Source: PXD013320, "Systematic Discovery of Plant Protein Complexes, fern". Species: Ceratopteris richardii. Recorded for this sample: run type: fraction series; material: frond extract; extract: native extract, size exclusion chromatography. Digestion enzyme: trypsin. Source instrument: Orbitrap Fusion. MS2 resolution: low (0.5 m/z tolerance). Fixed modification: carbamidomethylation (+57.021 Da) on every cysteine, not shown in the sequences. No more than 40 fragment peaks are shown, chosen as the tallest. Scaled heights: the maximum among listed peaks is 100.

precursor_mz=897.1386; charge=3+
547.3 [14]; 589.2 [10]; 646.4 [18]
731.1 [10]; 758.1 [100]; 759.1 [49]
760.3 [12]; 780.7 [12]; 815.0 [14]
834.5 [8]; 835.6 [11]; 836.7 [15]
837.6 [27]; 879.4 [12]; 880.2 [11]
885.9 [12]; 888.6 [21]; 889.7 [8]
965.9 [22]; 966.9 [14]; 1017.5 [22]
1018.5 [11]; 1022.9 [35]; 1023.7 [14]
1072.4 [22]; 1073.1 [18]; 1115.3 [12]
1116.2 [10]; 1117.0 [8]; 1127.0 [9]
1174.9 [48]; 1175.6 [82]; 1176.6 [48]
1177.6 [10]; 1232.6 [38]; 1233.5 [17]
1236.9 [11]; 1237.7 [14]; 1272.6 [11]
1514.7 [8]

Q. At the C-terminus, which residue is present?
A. The residue is lysine (K).

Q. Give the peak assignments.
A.
547.3	y5
646.4	y6
1017.5	y9
1514.7	y14
758.1	y14++
1174.9	y21++
1232.6	y22++
1175.6	b10
780.7	b14++
836.7	b15++
965.9	b17++
1022.9	b18++
1072.4	b19++
1236.9	b22++
1272.6	b11 or b23++
1018.5	y9 M+1
1176.6	b10 M+1

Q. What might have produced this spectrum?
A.
* LLDPPLHEFLPDGDLEEIVSELAK, very high, 99%

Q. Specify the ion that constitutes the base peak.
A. The peak at m/z 758.1 belongs to y14++, i.e. the last 14 residues (PDGDLEEIVSELAK), charge 2+.

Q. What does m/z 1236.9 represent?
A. Peak at m/z 1236.9, assigned b22++: the first 22 residues (LLDPPLHEFLPDGDLEEIVSEL), charge 2+.